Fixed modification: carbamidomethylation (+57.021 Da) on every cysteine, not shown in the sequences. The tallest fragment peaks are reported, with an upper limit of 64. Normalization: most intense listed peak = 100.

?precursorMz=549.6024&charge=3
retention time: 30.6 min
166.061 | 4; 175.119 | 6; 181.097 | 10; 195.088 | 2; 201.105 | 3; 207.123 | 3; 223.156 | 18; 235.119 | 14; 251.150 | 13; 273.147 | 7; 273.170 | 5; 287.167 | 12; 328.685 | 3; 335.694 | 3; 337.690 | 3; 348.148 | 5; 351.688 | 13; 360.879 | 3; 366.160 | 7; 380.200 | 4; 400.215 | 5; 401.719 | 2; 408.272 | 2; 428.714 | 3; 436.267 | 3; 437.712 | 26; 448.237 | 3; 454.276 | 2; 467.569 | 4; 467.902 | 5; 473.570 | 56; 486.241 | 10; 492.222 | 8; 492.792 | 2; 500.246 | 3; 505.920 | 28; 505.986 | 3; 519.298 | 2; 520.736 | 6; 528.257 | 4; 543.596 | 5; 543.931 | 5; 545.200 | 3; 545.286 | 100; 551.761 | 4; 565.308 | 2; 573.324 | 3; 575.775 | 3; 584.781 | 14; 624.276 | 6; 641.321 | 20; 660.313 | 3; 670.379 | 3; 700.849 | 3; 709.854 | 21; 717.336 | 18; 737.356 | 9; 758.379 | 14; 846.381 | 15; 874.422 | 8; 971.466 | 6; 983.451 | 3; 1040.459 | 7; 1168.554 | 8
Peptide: MPHIKGHEGDPCLR
Confidence in the match: 99%
Modified residues: only the fixed ones
Theoretical neutral mass: 1645.7817 Da
Precursor mass error: +2.2 ppm
Share of listed intensity explained: 72%
Bonds covered: 12 of 13
Source protein: Dickkopf-related protein 2 (Dkk2, Q9QYZ8)
Position in protein: 172-185
Organism: Mus musculus
Order not fixed by the main ion series: C12-L13
Ions assigned:
y1+	175.119
y3+	448.237
y4+	545.286
y4++	273.147
y5+	660.313
y6+	717.336
y7+	846.381
y8++	492.222
y9+	1040.459
y9++	520.736
y10+	1168.554
y10++	584.781
y11++	641.321
y12++	709.854
y12+++	473.570
y13++	758.379
y13+++	505.920
b3+	366.160
b10++	551.761
y4-NH3+	528.257
y10-H2O++	575.775
y12-H2O++	700.849
b3-H2O+	348.148
a2+	201.105
prec-H2O+++	543.596
prec-NH3+++	543.931
internal GH	195.088
internal PH-CO	207.123
internal HI-CO	223.156
internal PH	235.119
internal HI	251.150
internal HIKG	436.267
internal PHIKGH	670.379

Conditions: Sample origin: Mus musculus. Conditioned serum-free medium (acetone precipitated) or decellularized ECM (urea scraped); reduced with TCEP, alkylated with iodoacetamide, trypsin digested, C18 ZipTip desalted; nanoLC C18 90 min gradient, Q Exactive Plus, positive mode, top-10 HCD DDA. Proteins were subjected to digestion with trypsin. For these spectra the fragmentation method was HCD.